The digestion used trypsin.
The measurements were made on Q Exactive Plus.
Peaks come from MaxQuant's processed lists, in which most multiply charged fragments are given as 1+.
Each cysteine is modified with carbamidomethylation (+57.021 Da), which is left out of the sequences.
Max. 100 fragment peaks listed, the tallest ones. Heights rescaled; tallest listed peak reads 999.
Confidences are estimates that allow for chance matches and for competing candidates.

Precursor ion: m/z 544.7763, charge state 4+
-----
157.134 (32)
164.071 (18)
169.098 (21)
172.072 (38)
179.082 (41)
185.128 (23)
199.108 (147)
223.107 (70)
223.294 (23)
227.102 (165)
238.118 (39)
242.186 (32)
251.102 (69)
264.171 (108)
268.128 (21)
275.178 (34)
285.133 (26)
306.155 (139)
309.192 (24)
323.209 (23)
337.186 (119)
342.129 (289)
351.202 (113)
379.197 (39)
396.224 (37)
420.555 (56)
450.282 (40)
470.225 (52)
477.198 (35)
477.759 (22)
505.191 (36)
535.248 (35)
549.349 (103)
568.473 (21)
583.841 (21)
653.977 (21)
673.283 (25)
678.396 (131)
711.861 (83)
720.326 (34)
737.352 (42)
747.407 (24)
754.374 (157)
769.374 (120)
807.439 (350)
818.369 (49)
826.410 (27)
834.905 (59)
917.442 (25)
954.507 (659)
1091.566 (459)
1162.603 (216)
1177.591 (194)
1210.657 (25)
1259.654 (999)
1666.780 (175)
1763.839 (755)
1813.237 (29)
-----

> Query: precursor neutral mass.
That works out to 2175.076 Da: (m/z − 1.00728) × 4.

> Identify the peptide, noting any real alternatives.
{"NGLKPEDYPAHFEEVRFK": "99%"}

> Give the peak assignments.
169.098 internal PA
172.072 b2
199.108 internal PE-28
227.102 internal PE
242.186 internal LK
268.128 b3-17
275.178 y4^2
285.133 internal HF
306.155 internal PAH
342.129 internal PED
396.224 b4-17
420.555 y10^3
450.282 y3
470.225 internal KPED
477.759 y7^2
505.191 internal PEDY
549.349 y4
673.283 internal PEDYPA
678.396 y5
711.861 y11^2
737.352 b7-17
754.374 b7
769.374 y12^2
807.439 y6
917.442 b8
954.507 y7
1091.566 y8
1162.603 y9
1259.654 y10
1666.780 y13
1763.839 y14

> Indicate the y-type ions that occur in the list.
y3, y4, y5, y6, y7, y8, y9, y10, y11, y12, y13 and y14.